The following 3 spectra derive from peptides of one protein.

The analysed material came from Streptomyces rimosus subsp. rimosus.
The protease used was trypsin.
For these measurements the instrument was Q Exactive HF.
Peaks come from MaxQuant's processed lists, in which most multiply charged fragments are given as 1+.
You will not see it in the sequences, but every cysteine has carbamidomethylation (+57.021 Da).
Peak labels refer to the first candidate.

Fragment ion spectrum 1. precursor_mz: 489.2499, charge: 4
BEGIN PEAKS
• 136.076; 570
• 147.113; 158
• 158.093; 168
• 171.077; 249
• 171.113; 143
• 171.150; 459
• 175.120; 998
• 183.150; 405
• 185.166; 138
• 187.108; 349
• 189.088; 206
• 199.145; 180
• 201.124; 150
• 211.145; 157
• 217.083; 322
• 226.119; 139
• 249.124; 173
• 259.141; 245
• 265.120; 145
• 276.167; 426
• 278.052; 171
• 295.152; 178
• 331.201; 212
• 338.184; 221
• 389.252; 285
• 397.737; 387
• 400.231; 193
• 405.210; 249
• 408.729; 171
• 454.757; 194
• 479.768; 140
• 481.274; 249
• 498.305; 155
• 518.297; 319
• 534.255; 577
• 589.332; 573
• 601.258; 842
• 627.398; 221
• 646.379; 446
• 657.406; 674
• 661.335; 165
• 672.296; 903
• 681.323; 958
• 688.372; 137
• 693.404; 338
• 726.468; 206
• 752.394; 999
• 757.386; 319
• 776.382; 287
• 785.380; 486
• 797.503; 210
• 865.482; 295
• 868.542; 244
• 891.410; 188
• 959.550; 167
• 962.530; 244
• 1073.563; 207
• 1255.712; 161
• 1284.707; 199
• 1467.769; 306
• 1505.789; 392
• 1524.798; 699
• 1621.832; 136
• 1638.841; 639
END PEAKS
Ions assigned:
| m/z | ion |
|---|---|
| 136.076 | imm. Y |
| 158.093 | y(1)-NH3 |
| 175.120 | y(1) |
| 189.088 | a(2) |
| 217.083 | b(2) |
| 259.141 | y(2)-NH3 |
| 276.167 | y(2) |
| 389.252 | y(3) |
| 518.297 | y(4) |
| 589.332 | y(5) |
| 752.394 | y(6) |
| 865.482 | y(7) |
| 962.530 | y(8) |
| 1467.769 | y(12) |
| 1524.798 | y(13) |
| 1638.841 | y(14) |
Possible identities:
- TDVNGPDRHPLYAELTR [99%]

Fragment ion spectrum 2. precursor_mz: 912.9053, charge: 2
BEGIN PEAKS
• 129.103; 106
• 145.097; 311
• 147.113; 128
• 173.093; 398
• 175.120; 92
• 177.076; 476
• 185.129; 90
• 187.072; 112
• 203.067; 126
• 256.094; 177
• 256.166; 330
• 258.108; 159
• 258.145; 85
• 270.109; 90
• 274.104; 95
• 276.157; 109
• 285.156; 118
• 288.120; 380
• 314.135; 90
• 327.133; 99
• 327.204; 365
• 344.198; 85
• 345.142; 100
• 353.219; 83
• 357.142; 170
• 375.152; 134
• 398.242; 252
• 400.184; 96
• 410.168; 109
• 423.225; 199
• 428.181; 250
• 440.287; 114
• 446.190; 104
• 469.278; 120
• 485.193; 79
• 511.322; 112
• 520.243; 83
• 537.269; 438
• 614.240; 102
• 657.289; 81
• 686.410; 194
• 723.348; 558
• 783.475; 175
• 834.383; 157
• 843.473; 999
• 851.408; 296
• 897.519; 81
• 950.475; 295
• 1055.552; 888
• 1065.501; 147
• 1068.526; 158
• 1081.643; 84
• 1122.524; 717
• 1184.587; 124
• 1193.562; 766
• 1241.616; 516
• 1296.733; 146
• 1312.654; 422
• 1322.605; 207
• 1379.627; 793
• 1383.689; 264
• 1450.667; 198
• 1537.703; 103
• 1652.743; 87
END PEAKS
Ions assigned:
| m/z | ion |
|---|---|
| 129.103 | y(1)-H2O |
| 145.097 | a(2) |
| 147.113 | y(1) |
| 173.093 | b(2) |
| 187.072 | internal AD |
| 203.067 | internal DS |
| 256.094 | internal ADS-H2O |
| 258.108 | internal AGE |
| 258.145 | y(2)-H2O |
| 270.109 | b(3)-H2O |
| 274.104 | internal ADS |
| 276.157 | y(2) |
| 288.120 | b(3) |
| 345.142 | internal ADSA |
| 357.142 | b(4)-H2O |
| 375.152 | b(4) |
| 400.184 | internal GDVQ |
| 423.225 | y(3) |
| 428.181 | b(5)-H2O |
| 446.190 | b(5) |
| 520.243 | y(4)-NH3 |
| 537.269 | y(4) |
| 614.240 | b(7)-H2O |
| 723.348 | y(5) |
| 834.383 | y(6)-NH3 |
| 851.408 | y(6) |
| 950.475 | y(7) |
| 1065.501 | y(8) |
| 1122.524 | y(9) |
| 1193.562 | y(10) |
| 1322.605 | y(11) |
| 1379.627 | y(12) |
| 1450.667 | y(13) |
| 1537.703 | y(14) |
Possible identities:
- TADSAGEAGDVQWNFEK [99%]

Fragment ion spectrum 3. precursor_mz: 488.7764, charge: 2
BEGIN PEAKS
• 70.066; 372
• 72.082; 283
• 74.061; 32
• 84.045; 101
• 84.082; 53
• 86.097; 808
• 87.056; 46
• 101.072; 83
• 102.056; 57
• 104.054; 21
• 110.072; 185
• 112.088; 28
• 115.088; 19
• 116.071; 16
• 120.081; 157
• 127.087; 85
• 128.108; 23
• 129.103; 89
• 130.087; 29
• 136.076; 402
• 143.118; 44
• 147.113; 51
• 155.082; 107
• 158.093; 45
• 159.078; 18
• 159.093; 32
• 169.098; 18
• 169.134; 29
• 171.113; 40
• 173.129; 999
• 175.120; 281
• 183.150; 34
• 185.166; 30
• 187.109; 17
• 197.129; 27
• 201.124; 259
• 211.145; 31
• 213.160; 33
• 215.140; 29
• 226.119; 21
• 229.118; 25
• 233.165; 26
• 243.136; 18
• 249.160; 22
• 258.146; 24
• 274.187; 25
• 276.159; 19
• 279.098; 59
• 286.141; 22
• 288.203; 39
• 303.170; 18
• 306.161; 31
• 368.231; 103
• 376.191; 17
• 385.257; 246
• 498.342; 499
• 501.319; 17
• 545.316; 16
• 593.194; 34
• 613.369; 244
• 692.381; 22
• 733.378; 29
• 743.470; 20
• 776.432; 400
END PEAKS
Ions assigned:
| m/z | ion |
|---|---|
| 70.066 | imm. P |
| 86.097 | imm. L/I |
| 112.088 | imm. R-NH3 |
| 136.076 | imm. Y |
| 158.093 | y(1)-NH3 |
| 173.129 | a(2) |
| 175.120 | y(1) |
| 183.150 | internal IP-CO |
| 201.124 | b(2) |
| 211.145 | internal IP |
| 229.118 | internal DI |
| 279.098 | internal YD |
| 288.203 | y(2) |
| 368.231 | y(3)-NH3 |
| 385.257 | y(3) |
| 498.342 | y(4) |
| 613.369 | y(5) |
| 776.432 | y(6) |
Possible identities:
- SLYDIPLR [99%]

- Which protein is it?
  Glutathione peroxidase (gpx1, A0ABY3ZBB2).

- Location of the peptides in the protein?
  SLYDIPLR (2-9), TDVNGPDRHPLYAELTR (95-111), TADSAGEAGDVQWNFEK (112-128).

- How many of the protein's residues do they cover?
  Coverage = 42/165 residues = 25%.